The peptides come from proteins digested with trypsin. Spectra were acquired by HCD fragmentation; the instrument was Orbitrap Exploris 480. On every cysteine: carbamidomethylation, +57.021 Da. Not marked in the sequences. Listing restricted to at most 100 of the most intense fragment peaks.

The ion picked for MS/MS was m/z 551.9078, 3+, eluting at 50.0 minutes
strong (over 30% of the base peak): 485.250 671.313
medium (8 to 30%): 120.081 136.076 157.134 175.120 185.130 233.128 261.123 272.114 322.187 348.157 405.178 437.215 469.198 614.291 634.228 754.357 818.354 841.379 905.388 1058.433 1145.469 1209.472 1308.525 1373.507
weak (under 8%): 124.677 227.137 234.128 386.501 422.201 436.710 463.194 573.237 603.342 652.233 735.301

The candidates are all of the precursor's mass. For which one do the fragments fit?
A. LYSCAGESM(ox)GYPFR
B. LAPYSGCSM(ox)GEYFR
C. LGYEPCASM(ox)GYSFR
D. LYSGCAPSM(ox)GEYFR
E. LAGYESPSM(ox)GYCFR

Best fit: B
Count of matched b and y ions: 2 for A, 10 for B, 2 for C, 7 for D and 4 for E.

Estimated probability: 99%
Marked peaks: 120.081 immonium F; 136.076 immonium Y; 157.134 a2; 175.120 y1; 185.130 b2; 233.128 internal PY-CO; 261.123 internal PY; 322.187 y2; 348.157 internal PYS; 405.178 internal PYSG; 485.250 y3; 614.291 y4; 671.313 y5; 735.301 y12 2+; 754.357 y6-CH4SO; 818.354 y6; 905.388 y7; 1145.469 y10-CH4SO; 1209.472 y10